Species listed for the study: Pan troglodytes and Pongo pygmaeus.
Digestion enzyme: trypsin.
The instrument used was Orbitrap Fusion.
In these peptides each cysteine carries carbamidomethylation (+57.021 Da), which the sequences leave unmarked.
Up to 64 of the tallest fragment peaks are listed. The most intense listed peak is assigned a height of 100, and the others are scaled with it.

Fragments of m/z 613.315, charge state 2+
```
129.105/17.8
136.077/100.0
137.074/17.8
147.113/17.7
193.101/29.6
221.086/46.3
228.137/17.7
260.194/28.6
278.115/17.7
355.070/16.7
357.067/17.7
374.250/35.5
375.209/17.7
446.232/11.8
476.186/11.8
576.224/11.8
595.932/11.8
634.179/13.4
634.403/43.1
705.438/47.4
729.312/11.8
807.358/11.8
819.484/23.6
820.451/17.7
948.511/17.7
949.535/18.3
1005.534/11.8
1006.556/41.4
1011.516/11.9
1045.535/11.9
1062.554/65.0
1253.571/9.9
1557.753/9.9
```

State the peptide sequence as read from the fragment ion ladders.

At charge 2+, a precursor m/z of 613.315 gives a neutral mass of 1224.615 Da.

y series (read from the C-terminus; start 19.018, water plus a proton):
y1 147.113: +128.095 = K
y2 260.194: +113.081 = L/I
y? 634.403: +374.209 = an open gap
y? 705.438: +71.035 = A
y? 819.484: +114.046 = N
y? 948.511: +129.027 = E
y? 1005.534: +57.023 = G
y? 1062.554: +57.020 = G
Going from the last y ion to the whole peptide (MH+): 163.07 = Y

Combined: YGGENA<374.209>LK. These steps give only the mass of each gap. Read L as L or I.

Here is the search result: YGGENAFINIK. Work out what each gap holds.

374.209 Da is FIN, whose residues add up to 374.195.
The peptide's calculated mass is 1224.614 Da.

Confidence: 99%
Annotation:
y1 147.113
y2 260.194
y5 634.403
y6 705.438
y7 819.484
y8 948.511
y9 1005.534
y10 1062.554
b3 278.115
y10-NH3 1045.535
a2 193.101
int(IN) 228.137
Y immonium 136.077